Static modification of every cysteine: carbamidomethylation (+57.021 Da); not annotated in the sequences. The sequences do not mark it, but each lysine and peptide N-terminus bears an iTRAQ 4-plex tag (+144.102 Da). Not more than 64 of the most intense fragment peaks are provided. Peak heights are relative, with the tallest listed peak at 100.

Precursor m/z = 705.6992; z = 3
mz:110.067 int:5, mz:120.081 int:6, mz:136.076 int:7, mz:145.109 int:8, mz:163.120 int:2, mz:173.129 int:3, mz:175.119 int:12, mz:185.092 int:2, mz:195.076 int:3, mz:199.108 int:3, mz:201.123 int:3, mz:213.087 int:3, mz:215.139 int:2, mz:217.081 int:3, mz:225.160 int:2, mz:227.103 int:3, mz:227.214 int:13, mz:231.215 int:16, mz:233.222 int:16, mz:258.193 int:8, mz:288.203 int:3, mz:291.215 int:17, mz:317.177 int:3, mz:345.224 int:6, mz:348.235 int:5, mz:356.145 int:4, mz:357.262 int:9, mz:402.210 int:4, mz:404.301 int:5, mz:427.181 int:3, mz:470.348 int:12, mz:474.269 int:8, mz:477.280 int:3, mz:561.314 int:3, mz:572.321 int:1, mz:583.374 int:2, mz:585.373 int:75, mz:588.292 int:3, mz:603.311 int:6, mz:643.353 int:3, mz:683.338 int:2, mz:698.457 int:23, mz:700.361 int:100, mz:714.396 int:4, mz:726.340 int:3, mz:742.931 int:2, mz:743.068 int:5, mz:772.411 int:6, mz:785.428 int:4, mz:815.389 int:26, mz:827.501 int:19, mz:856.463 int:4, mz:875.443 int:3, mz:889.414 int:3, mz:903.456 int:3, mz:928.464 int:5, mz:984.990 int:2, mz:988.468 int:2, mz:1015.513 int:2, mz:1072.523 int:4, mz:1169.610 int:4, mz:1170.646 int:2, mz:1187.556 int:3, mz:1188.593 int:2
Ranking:
1. LVLDIETDGSIDPEEAVR | 0.90
Mods: only the fixed ones; Formula: C88[13C]3H151N22[15N]O34; Calculated mass: 2114.0865 Da; Precursor mass error: -5.1 ppm; Share of listed intensity explained: 67%; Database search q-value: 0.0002; Source protein: DNA-directed RNA polymerase subunit alpha (rpoA, Q5F5V2); Residues: 200-217; Taxon: Neisseria gonorrhoeae; Residues the ladder does not order: S10-I11, A16-V17
Peaks accounted for: 145.11 = tag ion, 173.13 = int SI-CO, 175.12 = y1, 185.09 = int DP-CO, 199.11 = int PE-CO, 201.12 = int SI, 213.09 = int DP, 217.08 = int TD, 227.10 = int PE, 258.19 = b1, 345.22 = y3, 356.15 = int PEE, 357.26 = b2, 427.18 = int PEEA, 470.35 = b3, 474.27 = y4, 585.37 = b4, 603.31 = y5, 683.34 = y6-NH3, 698.46 = b5, 700.36 = y6, 815.39 = y7, 827.50 = b6, 1015.51 = y9, 1072.52 = y10, 1169.61 = b10-H2O, 1187.56 = y11

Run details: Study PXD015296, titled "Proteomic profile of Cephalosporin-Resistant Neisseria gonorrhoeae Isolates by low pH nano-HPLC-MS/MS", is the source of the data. Sample species: Neisseria gonorrhoeae. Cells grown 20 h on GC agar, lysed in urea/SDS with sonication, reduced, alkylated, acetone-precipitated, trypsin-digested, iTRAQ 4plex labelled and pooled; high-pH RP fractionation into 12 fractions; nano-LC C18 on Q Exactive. The proteins had been digested by trypsin. The instrument in this experiment was Q Exactive.